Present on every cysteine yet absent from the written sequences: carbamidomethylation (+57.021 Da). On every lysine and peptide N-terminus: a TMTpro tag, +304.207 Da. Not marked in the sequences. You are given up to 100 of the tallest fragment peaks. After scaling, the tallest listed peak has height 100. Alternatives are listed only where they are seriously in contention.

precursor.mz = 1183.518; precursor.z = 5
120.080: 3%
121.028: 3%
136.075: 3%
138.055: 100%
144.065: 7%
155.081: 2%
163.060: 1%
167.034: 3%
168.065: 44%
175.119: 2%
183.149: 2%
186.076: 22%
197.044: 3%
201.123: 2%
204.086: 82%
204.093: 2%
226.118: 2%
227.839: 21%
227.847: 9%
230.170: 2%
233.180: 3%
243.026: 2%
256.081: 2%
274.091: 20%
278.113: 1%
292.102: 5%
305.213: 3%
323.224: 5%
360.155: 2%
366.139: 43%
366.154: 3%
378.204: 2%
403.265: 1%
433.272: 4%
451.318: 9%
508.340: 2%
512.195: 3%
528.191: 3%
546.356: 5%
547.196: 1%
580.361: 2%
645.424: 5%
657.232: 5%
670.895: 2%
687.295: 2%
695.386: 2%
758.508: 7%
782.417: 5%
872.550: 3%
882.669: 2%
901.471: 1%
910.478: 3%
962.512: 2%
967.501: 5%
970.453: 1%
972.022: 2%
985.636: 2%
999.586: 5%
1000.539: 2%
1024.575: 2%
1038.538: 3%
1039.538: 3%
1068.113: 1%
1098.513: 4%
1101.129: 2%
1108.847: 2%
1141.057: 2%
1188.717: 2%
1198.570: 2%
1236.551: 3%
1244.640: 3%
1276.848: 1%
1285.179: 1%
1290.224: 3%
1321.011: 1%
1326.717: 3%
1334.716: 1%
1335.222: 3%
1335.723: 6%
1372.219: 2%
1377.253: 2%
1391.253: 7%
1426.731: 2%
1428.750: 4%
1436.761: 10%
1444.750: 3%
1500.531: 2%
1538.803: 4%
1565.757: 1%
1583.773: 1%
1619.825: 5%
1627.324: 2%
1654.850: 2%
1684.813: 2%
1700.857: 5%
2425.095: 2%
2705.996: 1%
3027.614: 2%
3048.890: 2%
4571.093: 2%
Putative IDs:
- QLVLN(+3243.15)LTGNTLCAGGASDEK selected as M+1 (strong)
Chemical formula: C225[13C]14H397N35[15N]4O128S | Observed mass: 5912.554 Da (M+1 peak) | Order taken from the database: G8-L11, G15-A16
Identified fragments: ox HexNAc fragment at 138.055, ox HexNAc fragment at 144.065, ox HexNAc-2H2O at 168.065, ox HexNAc-H2O at 186.076, ox HexNAc at 204.086, ox NeuAc-H2O at 274.091, ox NeuAc at 292.102, cleaved tag at 305.213, ox HexHexNAc at 366.139, b1 at 433.272, y1 at 451.318, ox HexHexNAcFuc at 512.195, ox Hex2HexNAc at 528.191, b2 at 546.356, y2 at 580.361, b3 at 645.424, ox HexHexNAcNeuAc at 657.232, y3 at 695.386, b4 at 758.508, y4 at 782.417, b5 at 872.550, y6 at 910.478, y7 at 967.501, b6 at 985.636, y8 at 1038.538, y8 isotope at 1039.538, y9 at 1198.570, Y0^2 at 1335.222, Y0^2 isotope at 1335.723, Y1^2 at 1436.761, y13-H2O at 1565.757, y13 at 1583.773, y14 at 1684.813

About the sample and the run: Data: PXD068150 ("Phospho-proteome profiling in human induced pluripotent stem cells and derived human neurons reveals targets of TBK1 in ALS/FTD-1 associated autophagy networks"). The biological material was derived from Homo sapiens. Recorded for this sample: method: TMTpro 18-plex, Orbitrap HCD MS2. Enzyme: trypsin. How were the ions fragmented? By HCD.